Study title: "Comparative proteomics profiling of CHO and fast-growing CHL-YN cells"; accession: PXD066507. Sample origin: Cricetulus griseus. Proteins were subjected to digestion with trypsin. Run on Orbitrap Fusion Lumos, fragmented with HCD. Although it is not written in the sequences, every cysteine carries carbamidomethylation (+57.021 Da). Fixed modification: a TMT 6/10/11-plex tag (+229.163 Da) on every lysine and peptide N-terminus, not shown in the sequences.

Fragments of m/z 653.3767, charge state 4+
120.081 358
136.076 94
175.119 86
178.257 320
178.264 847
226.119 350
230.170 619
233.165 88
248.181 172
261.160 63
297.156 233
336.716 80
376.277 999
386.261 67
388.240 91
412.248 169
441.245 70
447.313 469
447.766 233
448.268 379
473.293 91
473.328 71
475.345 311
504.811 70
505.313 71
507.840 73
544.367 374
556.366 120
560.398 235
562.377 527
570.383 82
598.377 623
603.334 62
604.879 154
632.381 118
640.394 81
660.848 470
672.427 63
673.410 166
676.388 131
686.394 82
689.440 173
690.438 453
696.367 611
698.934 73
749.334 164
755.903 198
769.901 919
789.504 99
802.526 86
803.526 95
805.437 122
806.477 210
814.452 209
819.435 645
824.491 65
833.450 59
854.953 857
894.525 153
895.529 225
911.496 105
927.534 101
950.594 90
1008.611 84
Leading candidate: EMSGDVKDAFVAIVQSVK
Estimated probability: 99%
Mods: only the fixed ones; Molecular formula: C108[13C]12H199N24[15N]3O34S; Calculated monoisotopic mass: 2609.4707 Da; Precursor mass error: +2.7 ppm; Matched intensity: 51%; Bond coverage: 12 of 17; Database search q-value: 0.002; Residues the ladder does not order: E1-D5, V6-K7
Fragment annotation:
120.081  immonium F
230.170  cleaved tag
336.716  y4-H2O++
376.277  y1
473.293  internal KD
475.345  y2
544.367  y3-H2O
562.377  y3
603.334  b7++
660.848  b8++
672.427  y4-H2O
673.410  y4-NH3
690.438  y4
696.367  b9++
749.334  b5
769.901  b10++
789.504  y5
819.435  b11++
854.953  b12++
911.496  b13++